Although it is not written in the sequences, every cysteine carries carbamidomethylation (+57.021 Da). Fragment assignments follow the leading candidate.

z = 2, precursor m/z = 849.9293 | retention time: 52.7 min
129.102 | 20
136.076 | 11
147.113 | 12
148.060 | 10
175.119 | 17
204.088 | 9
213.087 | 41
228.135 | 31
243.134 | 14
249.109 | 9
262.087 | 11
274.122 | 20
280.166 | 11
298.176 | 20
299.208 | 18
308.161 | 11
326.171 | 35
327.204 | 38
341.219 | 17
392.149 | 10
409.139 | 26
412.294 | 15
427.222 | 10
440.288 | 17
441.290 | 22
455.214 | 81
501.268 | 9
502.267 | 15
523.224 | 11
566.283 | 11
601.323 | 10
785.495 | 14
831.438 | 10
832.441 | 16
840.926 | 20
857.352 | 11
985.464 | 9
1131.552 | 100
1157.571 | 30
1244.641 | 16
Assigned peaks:
y1: 147.113
y9: 1131.552
y9++: 566.283
y10: 1244.641
b2: 213.087
b3: 326.171
b4: 455.214
y1-H2O: 129.102
b3-H2O: 308.161
a3: 298.176
a4: 427.222
precursor-H2O++: 840.926
int(LE): 243.134
Best hit: [+26.0157]-EGLELPEDEEEKKK 40% / another sequence or form 60%

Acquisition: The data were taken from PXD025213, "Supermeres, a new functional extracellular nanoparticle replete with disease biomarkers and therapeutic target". The sample was sourced from Homo sapiens. Extracellular nanoparticles (small extracellular vesicles, non-vesicular fractions, exomeres and supermeres) were isolated from DiFi colorectal cancer cells by sequential ultracentrifugation and iodixanol gradients. Their proteomes were compared by LC-MS/MS to define the protein content of supermeres. The protease used was trypsin. Run on Q Exactive Plus, fragmented with HCD.